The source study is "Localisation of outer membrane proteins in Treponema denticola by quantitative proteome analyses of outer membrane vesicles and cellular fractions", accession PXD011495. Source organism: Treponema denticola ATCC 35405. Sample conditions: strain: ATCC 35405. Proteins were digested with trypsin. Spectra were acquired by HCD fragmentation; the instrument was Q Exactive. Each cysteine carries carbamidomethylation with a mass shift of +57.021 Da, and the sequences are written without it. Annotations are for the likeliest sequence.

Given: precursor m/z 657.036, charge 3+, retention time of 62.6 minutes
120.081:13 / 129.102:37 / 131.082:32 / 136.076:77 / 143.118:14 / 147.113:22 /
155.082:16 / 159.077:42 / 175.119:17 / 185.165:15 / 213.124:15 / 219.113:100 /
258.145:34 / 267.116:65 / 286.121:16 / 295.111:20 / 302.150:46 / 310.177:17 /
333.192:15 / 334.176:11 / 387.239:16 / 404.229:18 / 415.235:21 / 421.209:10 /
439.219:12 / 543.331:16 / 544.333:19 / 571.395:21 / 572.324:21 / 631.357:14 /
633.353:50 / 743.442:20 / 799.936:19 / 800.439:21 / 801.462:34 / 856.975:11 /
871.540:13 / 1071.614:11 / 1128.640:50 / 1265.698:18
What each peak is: 136.08 is Y immonium, 1128.64 is y11, 633.35 is y12^2, 159.08 is b2, 258.15 is b3, 131.08 is a2, 800.44 is y15^2 isotope, 571.40 is y5, 743.44 is y7, 799.94 is y15^2, 1265.70 is y12, 175.12 is y1, 871.54 is y8, 1071.61 is y10, 334.18 is internal-IGY
Interpretation: SAVIGYIHGAEKGDVIALR
Estimated confidence: confident
Calculated monoisotopic mass: 1968.0793 Da | Backbone bonds with an ion: 10 of 18 | Protein match: Peptidase, M20/M25/M40 family (TDE_0654, Q73PZ1) | Location: 56-74 | Organism: Treponema denticola | Precursor neutral mass: 1968.086 Da | Stretches of unproven order: S1-A2, G5-I7, A10-E11, G13-D14, V15-L18